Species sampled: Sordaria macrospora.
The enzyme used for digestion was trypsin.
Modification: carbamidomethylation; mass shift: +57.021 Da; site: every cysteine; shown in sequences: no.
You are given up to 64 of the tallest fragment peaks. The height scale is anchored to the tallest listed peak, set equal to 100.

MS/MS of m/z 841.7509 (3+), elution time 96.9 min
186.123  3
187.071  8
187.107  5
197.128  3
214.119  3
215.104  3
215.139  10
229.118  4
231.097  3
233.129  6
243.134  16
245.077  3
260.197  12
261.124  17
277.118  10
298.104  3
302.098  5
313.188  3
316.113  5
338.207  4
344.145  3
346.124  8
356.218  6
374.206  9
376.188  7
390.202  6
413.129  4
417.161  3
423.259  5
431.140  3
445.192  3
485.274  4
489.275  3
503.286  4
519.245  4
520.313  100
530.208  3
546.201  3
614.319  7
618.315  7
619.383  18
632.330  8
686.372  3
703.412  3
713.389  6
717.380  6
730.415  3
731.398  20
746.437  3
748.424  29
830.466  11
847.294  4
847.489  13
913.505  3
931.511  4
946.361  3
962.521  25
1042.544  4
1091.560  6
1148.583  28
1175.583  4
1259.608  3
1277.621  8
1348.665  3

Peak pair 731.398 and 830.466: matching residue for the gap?
The peaks are 99.068 apart, matching valine (V) with residue mass 99.068.

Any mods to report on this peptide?
No, none to report.

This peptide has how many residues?
Its length is 22 residues.

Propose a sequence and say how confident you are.
- ELIFEVVTEDAEGEDVEVPYIK: very strong, 99%

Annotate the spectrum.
[(187.071, "int. DA"), (187.107, "int. DV-28"), (197.128, "int. VP"), (215.104, "int. DV"), (215.139, "a2"), (229.118, "int. EV"), (231.097, "int. TE"), (233.129, "int. PY-28"), (243.134, "b2"), (245.077, "int. ED"), (260.197, "y2"), (261.124, "int. PY"), (277.118, "int. FE"), (298.104, "int. EDA-18"), (302.098, "int. GED"), (316.113, "int. EDA"), (338.207, "b3-18"), (344.145, "int. EDV"), (346.124, "int. TED"), (356.218, "b3"), (374.206, "int. PYI"), (376.188, "int. FEV"), (390.202, "int. IFE"), (417.161, "int. TEDA"), (423.259, "y3"), (431.140, "int. EGED"), (445.192, "int. VTED"), (485.274, "b4-18"), (503.286, "b4"), (520.313, "y4"), (614.319, "b5-18"), (619.383, "y5"), (632.330, "b5"), (713.389, "b6-18"), (730.415, "y6-18"), (731.398, "b6"), (748.424, "y6"), (830.466, "b7"), (847.489, "y7"), (913.505, "b8-18"), (931.511, "b8"), (962.521, "y8"), (1042.544, "b9-18"), (1091.560, "y9"), (1148.583, "y10"), (1175.583, "b10"), (1259.608, "y11-18"), (1277.621, "y11"), (1348.665, "y12")]

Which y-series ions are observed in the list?
y2, y3, y4, y5, y6, y7, y8, y9, y10, y11 and y12.